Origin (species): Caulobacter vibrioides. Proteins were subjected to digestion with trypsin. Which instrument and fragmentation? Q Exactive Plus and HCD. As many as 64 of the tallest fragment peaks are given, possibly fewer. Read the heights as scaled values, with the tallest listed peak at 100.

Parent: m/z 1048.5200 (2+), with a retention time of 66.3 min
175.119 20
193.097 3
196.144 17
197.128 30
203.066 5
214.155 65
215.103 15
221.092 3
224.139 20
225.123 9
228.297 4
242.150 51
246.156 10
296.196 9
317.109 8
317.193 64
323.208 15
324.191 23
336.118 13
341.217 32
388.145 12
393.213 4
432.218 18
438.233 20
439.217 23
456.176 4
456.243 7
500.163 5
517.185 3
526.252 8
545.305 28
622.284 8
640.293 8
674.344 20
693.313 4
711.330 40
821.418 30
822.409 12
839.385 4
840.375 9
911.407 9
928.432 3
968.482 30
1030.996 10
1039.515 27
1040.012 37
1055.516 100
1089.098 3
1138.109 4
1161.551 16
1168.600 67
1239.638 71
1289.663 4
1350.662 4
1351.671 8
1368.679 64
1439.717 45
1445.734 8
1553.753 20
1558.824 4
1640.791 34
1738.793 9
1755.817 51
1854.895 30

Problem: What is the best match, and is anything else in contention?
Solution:
#1 QLVDSNAEALSFFELDAAR 0.99

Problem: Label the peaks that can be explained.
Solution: 175.119 y(1); 203.066 internal-DS; 214.155 a(2); 215.103 internal-VD; 224.139 b(2)-18; 225.123 b(2)-17; 242.150 b(2); 246.156 y(2); 317.109 internal-DSN; 317.193 y(3); 323.208 b(3)-18; 324.191 b(3)-17; 341.217 b(3); 388.145 internal-DSNA; 432.218 y(4); 438.233 b(4)-18; 439.217 b(4)-17; 456.243 b(4); 526.252 b(5)-17; 545.305 y(5); 640.293 b(6)-17; 674.344 y(6); 711.330 b(7)-17; 821.418 y(7); 839.385 b(8)-18; 840.375 b(8)-17; 911.407 b(9)-17; 928.432 b(9); 968.482 y(8); 1039.515 precursor-18^2+; 1040.012 precursor-17^2+; 1055.516 y(9); 1168.600 y(10); 1239.638 y(11); 1350.662 y(12)-18; 1368.679 y(12); 1439.717 y(13); 1553.753 y(14); 1640.791 y(15); 1738.793 y(16)-17; 1755.817 y(16); 1854.895 y(17)